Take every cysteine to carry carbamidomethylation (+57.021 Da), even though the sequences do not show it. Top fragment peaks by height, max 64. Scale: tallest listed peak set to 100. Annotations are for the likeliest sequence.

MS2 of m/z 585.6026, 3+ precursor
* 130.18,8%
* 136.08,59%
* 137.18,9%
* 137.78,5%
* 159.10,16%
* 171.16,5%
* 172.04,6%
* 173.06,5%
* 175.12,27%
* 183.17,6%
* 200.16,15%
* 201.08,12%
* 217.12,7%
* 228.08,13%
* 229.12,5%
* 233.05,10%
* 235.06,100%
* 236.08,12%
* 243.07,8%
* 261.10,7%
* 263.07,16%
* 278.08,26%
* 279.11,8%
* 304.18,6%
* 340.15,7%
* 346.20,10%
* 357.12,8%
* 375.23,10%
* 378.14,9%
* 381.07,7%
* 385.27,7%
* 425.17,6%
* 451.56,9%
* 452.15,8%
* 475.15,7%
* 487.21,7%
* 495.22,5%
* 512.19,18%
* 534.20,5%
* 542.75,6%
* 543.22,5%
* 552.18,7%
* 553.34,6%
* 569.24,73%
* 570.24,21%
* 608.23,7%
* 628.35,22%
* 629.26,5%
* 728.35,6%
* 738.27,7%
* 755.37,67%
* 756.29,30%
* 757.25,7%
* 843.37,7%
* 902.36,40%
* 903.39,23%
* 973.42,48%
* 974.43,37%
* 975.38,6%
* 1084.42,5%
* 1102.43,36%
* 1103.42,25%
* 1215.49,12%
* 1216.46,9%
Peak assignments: y(1) 175.12, y(2) 304.18, y(3) 375.23, y(4) 512.19, y(5) 569.24, y(6) 755.37, y(6)++ 378.14, y(7) 902.36, y(7)++ 451.56, y(8) 973.42, y(8)++ 487.21, y(9) 1102.43, y(10) 1215.49, y(10)++ 608.23, b(2) 263.07, y(3)-H2O 357.12, y(4)-NH3 495.22, y(9)-H2O 1084.42, y(9)-H2O++ 542.75, a(2) 235.06, immonium Y 136.08, immonium W 159.10, y(5) M+1 570.24, y(6) M+1 756.29, y(7) M+1 903.39, y(8) M+1 974.43, y(9) M+1 1103.42, y(10) M+1 1216.46
Top candidate: DFYNLEAFWGHAER (prob. 99%)
Molecular formula: C82H107N21O23
Monoisotopic mass: 1753.7849 Da
Matched intensity: 71%
Bond coverage: 11 of 13
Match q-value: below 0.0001
Protein match: Ribosomal silencing factor RsfS (rsfS, Q10VW4)
Protein's organism: Trichodesmium erythraeum
Observed mass: 1753.786 Da

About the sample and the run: Source species: Trichodesmium erythraeum IMS101. Recorded for this sample: strain: IMS101. The enzyme used for digestion was trypsin. MS used: Orbitrap Fusion. The fragment scans are low resolution (about ±0.5 m/z).